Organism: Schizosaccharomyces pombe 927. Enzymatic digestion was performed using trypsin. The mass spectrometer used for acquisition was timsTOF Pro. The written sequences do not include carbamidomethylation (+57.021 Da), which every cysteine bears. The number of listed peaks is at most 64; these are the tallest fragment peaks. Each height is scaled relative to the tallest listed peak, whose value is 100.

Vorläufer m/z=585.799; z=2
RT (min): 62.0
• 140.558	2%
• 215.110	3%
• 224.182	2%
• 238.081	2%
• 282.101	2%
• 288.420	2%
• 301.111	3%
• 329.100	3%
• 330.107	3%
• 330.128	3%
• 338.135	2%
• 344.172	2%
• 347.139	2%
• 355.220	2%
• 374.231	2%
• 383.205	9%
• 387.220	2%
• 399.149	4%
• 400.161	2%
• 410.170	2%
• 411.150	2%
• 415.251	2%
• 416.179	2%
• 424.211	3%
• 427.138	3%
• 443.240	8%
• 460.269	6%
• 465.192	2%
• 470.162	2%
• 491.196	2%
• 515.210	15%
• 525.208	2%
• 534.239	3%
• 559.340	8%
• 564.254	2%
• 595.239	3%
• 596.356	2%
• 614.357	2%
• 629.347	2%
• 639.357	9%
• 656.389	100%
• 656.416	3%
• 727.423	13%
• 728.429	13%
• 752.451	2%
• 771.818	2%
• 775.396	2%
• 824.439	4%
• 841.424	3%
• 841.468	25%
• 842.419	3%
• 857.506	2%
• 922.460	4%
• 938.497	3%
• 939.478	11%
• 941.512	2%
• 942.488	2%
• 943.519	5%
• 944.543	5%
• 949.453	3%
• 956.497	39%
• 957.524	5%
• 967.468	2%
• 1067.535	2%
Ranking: {"DVDNAPVWVR": "firm, 99%"}
Formula: C52H79N15O16
Intensity explained: 65%
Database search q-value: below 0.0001
Measured neutral mass: 1169.583 Da
Residues whose order the peaks leave open: D1-V2, W8-R10
Labelled peaks:
| m/z | ion |
|---|---|
| 460.27 | y3 |
| 559.34 | y4 |
| 656.39 | y5 |
| 727.42 | y6 |
| 841.47 | y7 |
| 956.50 | y8 |
| 330.13 | b3 |
| 515.21 | b5 |
| 443.24 | y3-NH3 |
| 639.36 | y5-NH3 |
| 824.44 | y7-NH3 |
| 938.50 | y8-H2O |
| 939.48 | y8-NH3 |
| 595.24 | b6-NH3 |
| 383.21 | internal-PVW |